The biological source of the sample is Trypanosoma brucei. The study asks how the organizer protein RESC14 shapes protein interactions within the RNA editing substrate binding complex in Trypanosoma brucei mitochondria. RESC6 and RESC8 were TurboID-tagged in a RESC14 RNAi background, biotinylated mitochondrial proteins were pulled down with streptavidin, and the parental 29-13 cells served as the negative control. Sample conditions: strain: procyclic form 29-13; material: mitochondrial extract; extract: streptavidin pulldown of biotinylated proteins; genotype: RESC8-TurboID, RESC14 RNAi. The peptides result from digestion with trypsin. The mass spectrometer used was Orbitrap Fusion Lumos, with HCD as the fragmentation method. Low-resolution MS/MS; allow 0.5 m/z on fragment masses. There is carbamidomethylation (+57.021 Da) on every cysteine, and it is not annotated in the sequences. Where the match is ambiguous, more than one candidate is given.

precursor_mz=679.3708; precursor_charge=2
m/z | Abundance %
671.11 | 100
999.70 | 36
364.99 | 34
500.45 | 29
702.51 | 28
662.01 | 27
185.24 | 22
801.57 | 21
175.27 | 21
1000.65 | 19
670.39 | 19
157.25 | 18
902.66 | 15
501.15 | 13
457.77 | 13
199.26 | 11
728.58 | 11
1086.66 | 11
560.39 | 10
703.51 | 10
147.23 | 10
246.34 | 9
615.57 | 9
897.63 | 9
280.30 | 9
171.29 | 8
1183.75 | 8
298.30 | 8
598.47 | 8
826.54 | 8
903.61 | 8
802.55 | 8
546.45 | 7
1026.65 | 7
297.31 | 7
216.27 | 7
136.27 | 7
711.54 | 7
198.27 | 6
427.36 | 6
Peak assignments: 999.70 -> y_10, 500.45 -> y_10++, 702.51 -> y_7, 801.57 -> y_8, 175.27 -> b_2, 1000.65 -> y_10 iso1, 670.39 -> prec-H2O++, 157.25 -> b_2-H2O, 902.66 -> y_9, 1086.66 -> y_11, 703.51 -> y_7 iso1, 147.23 -> y_1 or a_2, 246.34 -> y_2, 1183.75 -> y_12, 903.61 -> y_9 iso1, 802.55 -> y_8 iso1, 546.45 -> y_5
Proposed sequence: SSPSPTVGVNSVVK
Match confidence: 0.99
Calculated mass: 1356.7249 Da
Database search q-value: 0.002
Precursor neutral mass: 1356.727 Da
Residues the ladder does not order: G8-V9, N10-V12, V13-K14